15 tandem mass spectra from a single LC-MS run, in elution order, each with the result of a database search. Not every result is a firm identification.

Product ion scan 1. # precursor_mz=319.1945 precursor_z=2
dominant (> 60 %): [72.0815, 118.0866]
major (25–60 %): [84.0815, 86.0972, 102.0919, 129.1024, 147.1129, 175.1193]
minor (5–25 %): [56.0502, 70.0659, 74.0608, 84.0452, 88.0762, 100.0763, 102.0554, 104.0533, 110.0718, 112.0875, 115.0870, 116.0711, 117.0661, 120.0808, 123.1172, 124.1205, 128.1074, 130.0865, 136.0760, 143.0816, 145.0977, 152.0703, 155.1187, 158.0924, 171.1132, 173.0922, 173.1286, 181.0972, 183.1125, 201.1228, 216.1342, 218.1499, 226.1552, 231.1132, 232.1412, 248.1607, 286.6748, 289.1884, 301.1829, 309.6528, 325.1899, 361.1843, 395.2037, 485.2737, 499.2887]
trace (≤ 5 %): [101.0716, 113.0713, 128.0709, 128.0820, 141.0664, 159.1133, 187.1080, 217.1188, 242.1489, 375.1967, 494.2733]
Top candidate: none found

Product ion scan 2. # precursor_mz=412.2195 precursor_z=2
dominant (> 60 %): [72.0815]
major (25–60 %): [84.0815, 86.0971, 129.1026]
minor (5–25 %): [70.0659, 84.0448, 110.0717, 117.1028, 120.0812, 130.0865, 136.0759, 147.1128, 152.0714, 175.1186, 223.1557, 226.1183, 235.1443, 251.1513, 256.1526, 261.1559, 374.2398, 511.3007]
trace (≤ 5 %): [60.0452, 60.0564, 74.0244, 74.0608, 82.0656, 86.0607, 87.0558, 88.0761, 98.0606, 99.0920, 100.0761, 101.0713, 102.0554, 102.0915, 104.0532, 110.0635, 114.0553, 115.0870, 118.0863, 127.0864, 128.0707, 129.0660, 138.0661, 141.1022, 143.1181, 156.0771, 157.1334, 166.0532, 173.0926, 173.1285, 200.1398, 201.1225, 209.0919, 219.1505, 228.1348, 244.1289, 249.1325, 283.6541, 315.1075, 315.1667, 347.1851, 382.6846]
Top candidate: no confident match

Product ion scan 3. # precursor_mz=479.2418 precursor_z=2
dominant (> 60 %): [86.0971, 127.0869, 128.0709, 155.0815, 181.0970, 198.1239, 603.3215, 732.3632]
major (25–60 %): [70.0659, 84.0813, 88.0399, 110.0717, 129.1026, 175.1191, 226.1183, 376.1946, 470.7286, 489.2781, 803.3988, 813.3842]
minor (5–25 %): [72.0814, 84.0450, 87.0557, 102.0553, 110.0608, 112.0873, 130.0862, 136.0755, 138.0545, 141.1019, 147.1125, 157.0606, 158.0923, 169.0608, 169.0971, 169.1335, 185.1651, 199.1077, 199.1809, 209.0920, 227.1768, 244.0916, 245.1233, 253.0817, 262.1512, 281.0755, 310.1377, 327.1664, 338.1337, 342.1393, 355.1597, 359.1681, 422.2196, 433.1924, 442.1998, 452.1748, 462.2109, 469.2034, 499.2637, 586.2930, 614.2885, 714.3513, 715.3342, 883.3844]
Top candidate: unidentified

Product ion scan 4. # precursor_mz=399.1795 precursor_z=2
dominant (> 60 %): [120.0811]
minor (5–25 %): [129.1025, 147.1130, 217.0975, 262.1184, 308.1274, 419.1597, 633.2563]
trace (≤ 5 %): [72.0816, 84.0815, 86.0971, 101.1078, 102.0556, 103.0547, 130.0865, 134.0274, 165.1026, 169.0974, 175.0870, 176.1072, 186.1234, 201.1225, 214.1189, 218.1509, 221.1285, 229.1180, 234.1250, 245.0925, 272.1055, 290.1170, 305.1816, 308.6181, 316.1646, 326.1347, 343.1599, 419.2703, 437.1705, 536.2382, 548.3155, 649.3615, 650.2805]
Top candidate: not identified

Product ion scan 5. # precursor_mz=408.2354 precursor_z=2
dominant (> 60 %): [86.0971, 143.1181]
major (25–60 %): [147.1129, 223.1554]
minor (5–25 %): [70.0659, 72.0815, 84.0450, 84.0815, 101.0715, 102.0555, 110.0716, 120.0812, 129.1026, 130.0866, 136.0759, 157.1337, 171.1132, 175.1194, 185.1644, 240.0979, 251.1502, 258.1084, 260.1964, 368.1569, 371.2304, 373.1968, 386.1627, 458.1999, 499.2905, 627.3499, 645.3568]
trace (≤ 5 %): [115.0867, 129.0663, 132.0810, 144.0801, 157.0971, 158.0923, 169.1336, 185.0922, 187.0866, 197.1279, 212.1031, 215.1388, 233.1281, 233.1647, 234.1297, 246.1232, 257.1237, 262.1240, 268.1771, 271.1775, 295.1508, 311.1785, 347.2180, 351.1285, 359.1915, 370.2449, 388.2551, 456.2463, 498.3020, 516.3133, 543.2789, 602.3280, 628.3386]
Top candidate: no peptide assigned

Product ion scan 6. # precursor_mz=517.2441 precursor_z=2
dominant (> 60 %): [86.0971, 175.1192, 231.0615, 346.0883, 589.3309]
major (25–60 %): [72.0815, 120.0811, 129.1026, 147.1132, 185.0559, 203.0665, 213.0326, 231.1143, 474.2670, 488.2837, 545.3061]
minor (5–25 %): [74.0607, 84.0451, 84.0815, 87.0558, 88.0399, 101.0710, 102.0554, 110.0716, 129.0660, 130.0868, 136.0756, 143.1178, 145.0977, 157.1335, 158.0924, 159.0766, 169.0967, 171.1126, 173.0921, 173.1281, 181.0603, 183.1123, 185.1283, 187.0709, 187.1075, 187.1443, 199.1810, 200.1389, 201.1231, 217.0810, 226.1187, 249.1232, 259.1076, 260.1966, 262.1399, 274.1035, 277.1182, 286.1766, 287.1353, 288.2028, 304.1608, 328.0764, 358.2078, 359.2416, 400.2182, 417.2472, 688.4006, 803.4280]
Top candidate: DDDVTALER
How sure: very strong
Next best: none found
Interpreted peaks: 72.0815 immonium V, 74.0607 immonium T, 84.0451 immonium E-18, 86.0971 immonium L/I, 88.0399 a1, 102.0554 immonium E, 145.0977 int(TA-28), 157.1335 int(AL-28), 158.0924 y1-17, 173.0921 int(TA), 173.1281 int(VT-28), 175.1192 y1, 183.1123 int(VT-18), 185.1283 int(AL), 201.1231 int(VT), 203.0665 a2, 231.0615 b2, 286.1766 int(TAL), 287.1353 y2-17, 304.1608 y2, 328.0764 b3-18, 346.0883 b3, 400.2182 y3-17, 417.2472 y3, 488.2837 y4, 589.3309 y5, 688.4006 y6, 803.4280 y7

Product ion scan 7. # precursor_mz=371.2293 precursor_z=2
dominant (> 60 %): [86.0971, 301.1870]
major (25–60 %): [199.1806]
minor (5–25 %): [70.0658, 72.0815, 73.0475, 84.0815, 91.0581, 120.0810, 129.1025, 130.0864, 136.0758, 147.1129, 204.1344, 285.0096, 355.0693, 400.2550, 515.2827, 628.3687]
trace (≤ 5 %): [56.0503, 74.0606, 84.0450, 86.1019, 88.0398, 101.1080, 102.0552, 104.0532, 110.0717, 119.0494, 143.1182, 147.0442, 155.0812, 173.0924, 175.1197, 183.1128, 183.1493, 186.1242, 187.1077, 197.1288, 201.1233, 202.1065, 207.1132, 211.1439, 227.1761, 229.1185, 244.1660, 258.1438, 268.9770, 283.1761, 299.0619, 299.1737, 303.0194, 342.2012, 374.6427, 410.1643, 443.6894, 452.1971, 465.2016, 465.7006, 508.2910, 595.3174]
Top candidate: LIDPGVK
How sure: weak
Next best: none found
Interpreted peaks: 70.0658 immonium P, 72.0815 immonium V, 84.0815 immonium K-17, 86.0971 immonium L/I, 88.0398 immonium D, 101.1080 immonium K, 129.1025 y1-18, 130.0864 y1-17, 147.1129 y1, 155.0812 int(PG), 199.1806 a2, 201.1233 int(ID-28), 227.1761 b2, 229.1185 int(ID), 258.1438 y5^2, 342.2012 b3, 400.2550 y4, 515.2827 y5, 628.3687 y6

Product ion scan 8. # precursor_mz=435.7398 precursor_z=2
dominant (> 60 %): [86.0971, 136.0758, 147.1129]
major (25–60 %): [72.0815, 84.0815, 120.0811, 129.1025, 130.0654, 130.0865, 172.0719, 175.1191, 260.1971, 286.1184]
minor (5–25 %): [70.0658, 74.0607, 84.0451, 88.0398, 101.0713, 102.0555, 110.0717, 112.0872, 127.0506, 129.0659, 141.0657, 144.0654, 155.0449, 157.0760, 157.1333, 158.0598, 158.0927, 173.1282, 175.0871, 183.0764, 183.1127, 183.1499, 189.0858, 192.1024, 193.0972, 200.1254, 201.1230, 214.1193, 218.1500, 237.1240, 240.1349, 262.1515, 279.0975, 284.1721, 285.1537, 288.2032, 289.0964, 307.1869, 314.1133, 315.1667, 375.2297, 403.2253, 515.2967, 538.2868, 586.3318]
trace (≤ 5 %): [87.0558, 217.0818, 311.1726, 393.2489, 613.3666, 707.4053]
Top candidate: (ac)-SAGPIVER
How sure: very weak
Next best: YDAKVFK (very weak)
Interpreted peaks (top candidate): 70.0658 immonium P, 72.0815 immonium V, 84.0451 immonium E-18, 86.0971 immonium L/I, 102.0555 a1, 112.0872 immonium R-17, 158.0927 y1-17, 175.1191 y1, 183.0764 b2-18, 307.1869 y5^2, 403.2253 y3, 613.3666 y5

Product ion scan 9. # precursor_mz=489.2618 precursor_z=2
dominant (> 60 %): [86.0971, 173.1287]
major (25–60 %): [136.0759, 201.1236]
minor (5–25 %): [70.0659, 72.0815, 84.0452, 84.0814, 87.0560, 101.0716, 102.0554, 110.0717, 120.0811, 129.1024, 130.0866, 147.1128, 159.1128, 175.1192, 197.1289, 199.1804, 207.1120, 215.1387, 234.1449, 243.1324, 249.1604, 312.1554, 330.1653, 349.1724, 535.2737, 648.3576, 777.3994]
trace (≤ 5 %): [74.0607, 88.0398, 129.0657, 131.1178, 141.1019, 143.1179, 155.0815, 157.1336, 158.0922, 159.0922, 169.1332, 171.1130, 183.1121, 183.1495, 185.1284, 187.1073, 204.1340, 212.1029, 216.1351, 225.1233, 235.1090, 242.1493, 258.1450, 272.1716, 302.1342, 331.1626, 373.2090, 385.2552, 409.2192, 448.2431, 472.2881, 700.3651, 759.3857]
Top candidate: SLELSVDSK
How sure: very strong
Next best: none found
Interpreted peaks: 72.0815 immonium V, 84.0452 immonium E-18, 84.0814 immonium K-17, 86.0971 immonium L/I, 88.0398 immonium D, 102.0554 immonium E, 129.1024 y1-18, 130.0866 y1-17, 147.1128 y1, 159.1128 int(SV-28), 173.1287 a2, 183.1121 b2-18, 187.1073 int(SV), 201.1236 b2, 215.1387 int(LE-28), 216.1351 y2-18, 225.1233 int(LE-18), 234.1449 y2, 243.1324 int(LE), 302.1342 int(SVD), 312.1554 b3-18, 330.1653 b3, 331.1626 y3-18, 349.1724 y3, 448.2431 y4, 535.2737 y5, 648.3576 y6, 759.3857 y7-18, 777.3994 y7

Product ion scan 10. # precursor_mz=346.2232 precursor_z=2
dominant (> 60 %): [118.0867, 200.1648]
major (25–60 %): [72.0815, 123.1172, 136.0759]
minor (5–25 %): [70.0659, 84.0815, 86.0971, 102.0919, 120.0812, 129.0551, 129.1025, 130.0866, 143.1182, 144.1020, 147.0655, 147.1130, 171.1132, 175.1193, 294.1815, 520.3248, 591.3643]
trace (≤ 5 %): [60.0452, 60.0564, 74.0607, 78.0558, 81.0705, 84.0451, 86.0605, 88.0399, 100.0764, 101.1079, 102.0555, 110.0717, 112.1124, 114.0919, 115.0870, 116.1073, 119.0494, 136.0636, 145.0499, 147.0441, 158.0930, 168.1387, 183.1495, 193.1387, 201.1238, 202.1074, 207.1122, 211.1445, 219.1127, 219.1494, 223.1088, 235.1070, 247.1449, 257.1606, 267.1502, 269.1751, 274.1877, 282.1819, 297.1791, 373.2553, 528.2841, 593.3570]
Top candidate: not identified

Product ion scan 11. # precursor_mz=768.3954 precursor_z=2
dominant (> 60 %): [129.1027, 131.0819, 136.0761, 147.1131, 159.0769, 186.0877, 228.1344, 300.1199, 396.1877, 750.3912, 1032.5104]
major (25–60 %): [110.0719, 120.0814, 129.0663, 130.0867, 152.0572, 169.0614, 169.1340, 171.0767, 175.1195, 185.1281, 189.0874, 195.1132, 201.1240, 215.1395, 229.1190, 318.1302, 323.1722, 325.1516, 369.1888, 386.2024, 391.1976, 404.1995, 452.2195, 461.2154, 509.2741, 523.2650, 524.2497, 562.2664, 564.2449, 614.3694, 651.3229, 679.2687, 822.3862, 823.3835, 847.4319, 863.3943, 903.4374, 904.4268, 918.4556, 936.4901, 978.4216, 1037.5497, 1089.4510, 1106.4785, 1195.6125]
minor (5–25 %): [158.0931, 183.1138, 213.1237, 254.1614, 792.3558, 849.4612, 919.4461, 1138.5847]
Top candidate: LNYINATINESQR
How sure: strong
Next best: none found
Interpreted peaks: 136.0761 immonium Y, 158.0931 y1-17, 175.1195 y1, 228.1344 b2, 391.1976 b3, 847.4319 y7, 918.4556 y8, 1032.5104 y9

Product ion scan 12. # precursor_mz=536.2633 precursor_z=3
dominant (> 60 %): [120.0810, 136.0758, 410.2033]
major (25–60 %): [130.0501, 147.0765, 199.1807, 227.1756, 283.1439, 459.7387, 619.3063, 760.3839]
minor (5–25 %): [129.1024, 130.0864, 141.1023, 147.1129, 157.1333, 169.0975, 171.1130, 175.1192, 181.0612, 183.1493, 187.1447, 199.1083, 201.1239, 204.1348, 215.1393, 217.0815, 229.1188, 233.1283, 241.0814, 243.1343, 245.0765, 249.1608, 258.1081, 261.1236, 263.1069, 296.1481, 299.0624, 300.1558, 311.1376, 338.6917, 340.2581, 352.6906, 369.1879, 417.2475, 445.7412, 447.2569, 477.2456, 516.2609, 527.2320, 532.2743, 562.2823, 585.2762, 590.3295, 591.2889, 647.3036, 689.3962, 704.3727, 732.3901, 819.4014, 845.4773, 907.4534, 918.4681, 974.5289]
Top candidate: not identified

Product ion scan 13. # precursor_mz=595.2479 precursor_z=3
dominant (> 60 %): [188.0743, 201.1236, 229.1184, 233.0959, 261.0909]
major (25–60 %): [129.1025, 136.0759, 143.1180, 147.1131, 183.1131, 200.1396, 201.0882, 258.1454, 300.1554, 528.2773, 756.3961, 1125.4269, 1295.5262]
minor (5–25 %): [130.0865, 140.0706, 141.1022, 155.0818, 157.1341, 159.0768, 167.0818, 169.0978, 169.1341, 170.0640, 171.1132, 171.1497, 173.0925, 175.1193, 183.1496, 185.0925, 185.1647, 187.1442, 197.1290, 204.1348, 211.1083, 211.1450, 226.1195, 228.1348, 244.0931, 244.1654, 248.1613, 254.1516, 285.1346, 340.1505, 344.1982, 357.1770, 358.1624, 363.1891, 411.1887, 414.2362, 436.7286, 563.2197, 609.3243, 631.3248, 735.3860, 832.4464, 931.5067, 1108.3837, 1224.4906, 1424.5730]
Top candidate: no confident match

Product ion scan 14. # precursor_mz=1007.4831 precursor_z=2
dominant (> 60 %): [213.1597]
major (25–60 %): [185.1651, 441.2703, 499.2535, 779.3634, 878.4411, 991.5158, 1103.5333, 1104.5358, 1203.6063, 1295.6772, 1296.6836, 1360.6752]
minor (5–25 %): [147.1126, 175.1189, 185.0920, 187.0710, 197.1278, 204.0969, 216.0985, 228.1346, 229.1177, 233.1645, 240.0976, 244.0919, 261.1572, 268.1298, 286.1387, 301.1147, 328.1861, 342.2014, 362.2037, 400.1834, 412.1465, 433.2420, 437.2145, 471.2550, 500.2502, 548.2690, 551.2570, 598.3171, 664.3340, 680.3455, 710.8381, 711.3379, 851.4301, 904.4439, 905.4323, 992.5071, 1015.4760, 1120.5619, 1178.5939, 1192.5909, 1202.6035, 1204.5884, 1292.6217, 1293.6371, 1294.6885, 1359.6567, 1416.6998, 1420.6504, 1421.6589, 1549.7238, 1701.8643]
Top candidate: TTAFNDATNSLADMSIVSR
How sure: moderate
Next best: none found
Interpreted peaks: 175.1189 y1, 185.0920 b2-18, 878.4411 y8, 991.5158 y9, 1192.5909 y11, 1293.6371 y12

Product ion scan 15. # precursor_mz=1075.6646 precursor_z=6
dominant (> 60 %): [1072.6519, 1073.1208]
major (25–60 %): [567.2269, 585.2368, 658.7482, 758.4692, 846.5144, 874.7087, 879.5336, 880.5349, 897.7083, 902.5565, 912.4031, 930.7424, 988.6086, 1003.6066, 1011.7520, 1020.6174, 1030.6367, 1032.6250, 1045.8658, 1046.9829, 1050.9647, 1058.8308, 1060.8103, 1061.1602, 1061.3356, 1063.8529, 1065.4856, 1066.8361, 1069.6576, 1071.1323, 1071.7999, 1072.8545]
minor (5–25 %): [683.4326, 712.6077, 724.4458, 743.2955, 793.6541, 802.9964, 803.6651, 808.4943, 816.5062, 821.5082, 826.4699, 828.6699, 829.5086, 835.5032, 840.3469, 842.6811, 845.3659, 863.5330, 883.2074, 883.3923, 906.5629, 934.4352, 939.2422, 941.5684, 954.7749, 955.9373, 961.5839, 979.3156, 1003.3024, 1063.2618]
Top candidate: no reliable match

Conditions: Species listed for the study: Caenorhabditis elegans and Homo sapiens. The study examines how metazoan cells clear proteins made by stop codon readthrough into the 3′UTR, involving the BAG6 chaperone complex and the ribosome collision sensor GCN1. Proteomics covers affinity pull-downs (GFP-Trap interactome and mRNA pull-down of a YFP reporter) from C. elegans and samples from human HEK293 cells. Digestion enzyme: trypsin. Spectra from Q Exactive HF, fragmentation method HCD.